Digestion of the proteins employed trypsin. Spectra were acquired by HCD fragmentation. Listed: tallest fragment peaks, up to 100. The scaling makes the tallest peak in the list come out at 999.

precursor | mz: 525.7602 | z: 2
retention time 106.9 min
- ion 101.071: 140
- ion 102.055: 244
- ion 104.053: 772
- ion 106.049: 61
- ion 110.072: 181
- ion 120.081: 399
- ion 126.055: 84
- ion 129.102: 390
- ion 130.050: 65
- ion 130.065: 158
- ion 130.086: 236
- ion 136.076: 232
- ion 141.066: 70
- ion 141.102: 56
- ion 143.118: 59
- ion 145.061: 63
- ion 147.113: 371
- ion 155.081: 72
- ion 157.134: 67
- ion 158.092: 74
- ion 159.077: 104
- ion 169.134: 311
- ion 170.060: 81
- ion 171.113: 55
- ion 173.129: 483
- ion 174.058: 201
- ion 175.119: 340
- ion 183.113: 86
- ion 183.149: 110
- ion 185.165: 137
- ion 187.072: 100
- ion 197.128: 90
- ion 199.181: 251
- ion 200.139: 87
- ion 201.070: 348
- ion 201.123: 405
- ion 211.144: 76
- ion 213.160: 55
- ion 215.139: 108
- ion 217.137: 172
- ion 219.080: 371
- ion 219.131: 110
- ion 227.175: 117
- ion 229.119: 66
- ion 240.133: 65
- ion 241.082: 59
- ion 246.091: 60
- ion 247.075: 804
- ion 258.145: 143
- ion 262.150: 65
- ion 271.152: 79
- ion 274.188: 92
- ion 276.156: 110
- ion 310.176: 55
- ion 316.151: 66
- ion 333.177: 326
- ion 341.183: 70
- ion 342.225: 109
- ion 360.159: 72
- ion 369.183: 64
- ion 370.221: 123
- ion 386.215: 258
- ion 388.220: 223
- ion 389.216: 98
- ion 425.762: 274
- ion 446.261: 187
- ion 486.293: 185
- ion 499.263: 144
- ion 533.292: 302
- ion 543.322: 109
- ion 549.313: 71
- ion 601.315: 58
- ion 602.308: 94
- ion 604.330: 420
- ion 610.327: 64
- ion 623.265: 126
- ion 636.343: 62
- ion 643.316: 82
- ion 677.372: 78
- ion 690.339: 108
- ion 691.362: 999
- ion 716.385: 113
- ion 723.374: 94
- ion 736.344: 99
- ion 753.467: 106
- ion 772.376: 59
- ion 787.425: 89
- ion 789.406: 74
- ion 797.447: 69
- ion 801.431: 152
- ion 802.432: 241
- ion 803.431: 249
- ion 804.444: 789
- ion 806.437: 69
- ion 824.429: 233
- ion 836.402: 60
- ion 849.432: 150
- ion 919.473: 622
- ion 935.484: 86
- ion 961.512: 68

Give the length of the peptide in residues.
Its length is 10 residues.

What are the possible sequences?
MDLSASLGEK
Reliability: 99%

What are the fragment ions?
691.362 y7
247.075 b2
804.444 y8
104.053 immonium M
919.473 y9
604.330 y6
129.102 y1-H2O
147.113 y1
219.080 a2
333.177 y3
533.292 y5
102.055 immonium E
130.086 y1-NH3
446.261 y4
258.145 y2-H2O
276.156 y2
787.425 y8-NH3
360.159 b3
316.151 y3-NH3

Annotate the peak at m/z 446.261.
The ion y4 accounts for m/z 446.261: the last 4 residues (LGEK), charge 1+.

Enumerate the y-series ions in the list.
y1, y2, y3, y4, y5, y6, y7, y8 and y9.

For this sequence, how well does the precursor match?
Error -0.4 ppm vs. calculated m/z 525.7604.